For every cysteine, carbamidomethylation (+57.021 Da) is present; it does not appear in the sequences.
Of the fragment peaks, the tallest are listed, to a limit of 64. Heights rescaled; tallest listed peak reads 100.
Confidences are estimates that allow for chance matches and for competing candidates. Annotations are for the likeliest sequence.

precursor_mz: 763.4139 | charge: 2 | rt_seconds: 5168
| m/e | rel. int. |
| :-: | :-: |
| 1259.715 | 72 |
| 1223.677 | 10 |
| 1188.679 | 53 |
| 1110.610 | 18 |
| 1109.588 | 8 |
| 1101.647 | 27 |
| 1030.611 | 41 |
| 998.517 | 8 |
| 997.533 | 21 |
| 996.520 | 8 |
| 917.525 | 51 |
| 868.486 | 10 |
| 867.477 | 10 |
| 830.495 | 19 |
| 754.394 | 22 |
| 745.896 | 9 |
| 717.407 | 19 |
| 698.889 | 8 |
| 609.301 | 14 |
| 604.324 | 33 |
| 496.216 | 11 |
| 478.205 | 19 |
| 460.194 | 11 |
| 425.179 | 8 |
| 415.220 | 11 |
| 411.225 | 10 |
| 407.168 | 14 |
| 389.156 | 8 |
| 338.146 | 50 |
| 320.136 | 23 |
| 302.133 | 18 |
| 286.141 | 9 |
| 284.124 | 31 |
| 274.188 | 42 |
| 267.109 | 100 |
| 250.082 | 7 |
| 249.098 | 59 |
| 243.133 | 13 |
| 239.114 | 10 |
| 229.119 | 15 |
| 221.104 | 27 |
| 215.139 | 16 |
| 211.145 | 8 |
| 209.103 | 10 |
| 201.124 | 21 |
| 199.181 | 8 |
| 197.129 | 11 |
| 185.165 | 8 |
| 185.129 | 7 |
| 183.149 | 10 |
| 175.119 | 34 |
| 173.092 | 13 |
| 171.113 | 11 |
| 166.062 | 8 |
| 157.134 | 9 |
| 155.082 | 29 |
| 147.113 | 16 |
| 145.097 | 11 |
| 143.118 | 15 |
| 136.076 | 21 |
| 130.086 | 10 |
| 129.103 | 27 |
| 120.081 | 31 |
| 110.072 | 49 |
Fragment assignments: 267.11 = b2, 1259.72 = y12, 249.10 = b2-H2O, 1188.68 = y11, 917.53 = y8, 338.15 = b3, 110.07 = immonium H, 1030.61 = y9, 175.12 = y1, 604.32 = y5, 1101.65 = y10, 320.14 = b3-H2O, 201.12 = internal LS, 478.21 = b5-H2O, 830.50 = y7, 717.41 = y6, 143.12 = internal LG-CO, 609.30 = b6, 407.17 = b4-H2O, 171.11 = internal LG, 496.22 = b5, 239.11 = a2, 209.10 = internal HA, 157.13 = internal AL-CO, 698.89 = y13++, 425.18 = b4, 185.13 = internal AL
Candidate peptides: {"EHASALSLLGMLQR": "very strong, 99%"}
Modified residues: none
Formula: C65H112N20O20S
Calculated mass: 1524.8082 Da
Bond coverage: 10 of 13
Protein match: DUF2760 domain-containing protein (MXAN_5321, Q1D1K2)
Location: 83-96

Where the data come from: The sample comes from Myxococcus xanthus DK 1622. The protein sample was treated with trypsin for digestion. What were the spectra measured on? Q Exactive.